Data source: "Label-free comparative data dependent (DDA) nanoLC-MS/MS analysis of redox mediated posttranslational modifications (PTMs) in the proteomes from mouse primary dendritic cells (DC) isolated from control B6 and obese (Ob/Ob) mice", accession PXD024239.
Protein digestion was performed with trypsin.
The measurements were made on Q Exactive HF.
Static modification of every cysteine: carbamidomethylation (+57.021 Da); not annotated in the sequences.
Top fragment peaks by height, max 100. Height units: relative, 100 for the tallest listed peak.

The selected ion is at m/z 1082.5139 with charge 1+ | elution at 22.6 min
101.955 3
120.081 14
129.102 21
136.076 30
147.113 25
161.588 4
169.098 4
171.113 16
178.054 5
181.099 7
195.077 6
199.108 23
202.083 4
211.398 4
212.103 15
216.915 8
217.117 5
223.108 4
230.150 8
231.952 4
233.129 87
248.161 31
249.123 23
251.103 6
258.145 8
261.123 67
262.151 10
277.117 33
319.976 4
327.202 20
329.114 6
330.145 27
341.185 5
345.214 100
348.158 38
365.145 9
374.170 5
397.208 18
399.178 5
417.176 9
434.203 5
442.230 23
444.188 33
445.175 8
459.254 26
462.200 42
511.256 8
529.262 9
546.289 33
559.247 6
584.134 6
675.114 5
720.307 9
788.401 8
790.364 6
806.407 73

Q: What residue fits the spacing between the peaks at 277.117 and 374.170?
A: The gap comes to 97.053. The residue that fits is proline (P), residue mass 97.053.

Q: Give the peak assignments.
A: y1 +K at 147.113 | y2 +T at 248.161 | y3 +P at 345.214 | y4 +N at 459.254 | y5 +S at 546.289 | y7 +PY at 806.407 | b2 +FE at 277.117 | b3 +P at 374.170 | y1-H2O at 129.102 | y2-H2O at 230.150 | y3-H2O at 327.202 | y4-NH3 at 442.230 | y5-NH3 at 529.262 | y7-H2O at 788.401 | b6-H2O at 720.307 | a2 at 249.123 | internal PT-CO at 171.113 | internal PT-H2O at 181.099 | internal PT at 199.108 | internal SN at 202.083 | internal NP at 212.103 | internal YS-CO at 223.108 | internal PY-CO at 233.129 | internal YS at 251.103 | internal PY at 261.123 | internal PYS-H2O at 330.145 | internal PYS at 348.158 | internal YSN at 365.145 | internal PYSN at 462.200 | imm(F) at 120.081 | imm(Y) at 136.076

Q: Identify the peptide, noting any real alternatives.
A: FEPYSNPTK (prob. 99%)

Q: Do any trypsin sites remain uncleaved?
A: None present.

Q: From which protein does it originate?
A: Heterogeneous nuclear ribonucleoprotein M (Hnrnpm, Q9D0E1), residues 60 to 68.

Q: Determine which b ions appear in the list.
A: b2 and b3.